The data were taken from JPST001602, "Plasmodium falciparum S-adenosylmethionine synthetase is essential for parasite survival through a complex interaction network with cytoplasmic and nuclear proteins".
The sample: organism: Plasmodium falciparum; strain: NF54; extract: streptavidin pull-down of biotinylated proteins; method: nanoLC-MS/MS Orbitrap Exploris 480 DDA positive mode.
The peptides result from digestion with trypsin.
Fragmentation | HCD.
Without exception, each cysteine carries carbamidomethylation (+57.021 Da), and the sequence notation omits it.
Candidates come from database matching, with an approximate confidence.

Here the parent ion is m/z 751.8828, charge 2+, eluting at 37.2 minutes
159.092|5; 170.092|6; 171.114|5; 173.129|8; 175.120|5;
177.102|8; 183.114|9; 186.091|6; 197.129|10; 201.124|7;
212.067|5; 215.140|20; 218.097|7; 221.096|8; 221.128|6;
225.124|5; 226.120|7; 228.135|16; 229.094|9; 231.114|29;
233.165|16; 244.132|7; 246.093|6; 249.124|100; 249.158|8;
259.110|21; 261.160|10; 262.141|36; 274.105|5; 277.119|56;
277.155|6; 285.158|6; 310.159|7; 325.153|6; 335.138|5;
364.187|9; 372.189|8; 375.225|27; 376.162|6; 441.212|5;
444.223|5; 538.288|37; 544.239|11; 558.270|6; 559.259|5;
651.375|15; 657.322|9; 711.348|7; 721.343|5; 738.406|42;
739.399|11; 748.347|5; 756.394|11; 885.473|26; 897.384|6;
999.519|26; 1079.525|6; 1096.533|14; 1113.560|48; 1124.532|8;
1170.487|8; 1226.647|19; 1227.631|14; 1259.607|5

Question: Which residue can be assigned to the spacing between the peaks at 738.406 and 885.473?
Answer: Observed difference: 147.067. Matching residue: phenylalanine (F). Residue mass: 147.068.

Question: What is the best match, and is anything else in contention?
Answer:
* EFINNFSLYLDK | 99%

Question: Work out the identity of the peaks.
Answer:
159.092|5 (unassigned); 170.092|6 (unassigned); 171.114|5 (unassigned); 173.129|8 (internal SL-CO); 175.120|5 (unassigned);
177.102|8 (unassigned); 183.114|9 (internal SL-H2O); 186.091|6 (unassigned); 197.129|10 (unassigned); 201.124|7 (internal SL);
212.067|5 (unassigned); 215.140|20 (unassigned); 218.097|7 (unassigned); 221.096|8 (unassigned); 221.128|6 (unassigned);
225.124|5 (unassigned); 226.120|7 (unassigned); 228.135|16 (internal IN); 229.094|9 (internal NN); 231.114|29 (unassigned);
233.165|16 (internal FI-CO); 244.132|7 (y2-H2O); 246.093|6 (unassigned); 249.124|100 (a2); 249.158|8 (internal LY-CO);
259.110|21 (b2-H2O); 261.160|10 (internal FI); 262.141|36 (y2); 274.105|5 (unassigned); 277.119|56 (b2);
277.155|6 (internal LY); 285.158|6 (unassigned); 310.159|7 (unassigned); 325.153|6 (unassigned); 335.138|5 (unassigned);
364.187|9 (internal SLY); 372.189|8 (b3-H2O); 375.225|27 (y3); 376.162|6 (internal NNF); 441.212|5 (unassigned);
444.223|5 (unassigned); 538.288|37 (y4); 544.239|11 (unassigned); 558.270|6 (unassigned); 559.259|5 (unassigned);
651.375|15 (y5); 657.322|9 (unassigned); 711.348|7 (unassigned); 721.343|5 (unassigned); 738.406|42 (y6);
739.399|11 (unassigned); 748.347|5 (unassigned); 756.394|11 (unassigned); 885.473|26 (y7); 897.384|6 (unassigned);
999.519|26 (y8); 1079.525|6 (unassigned); 1096.533|14 (y9-NH3); 1113.560|48 (y9); 1124.532|8 (unassigned);
1170.487|8 (unassigned); 1226.647|19 (y10); 1227.631|14 (unassigned); 1259.607|5 (unassigned)

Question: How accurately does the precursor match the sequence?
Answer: The deviation from the calculated m/z of 751.8799 is +3.8 ppm.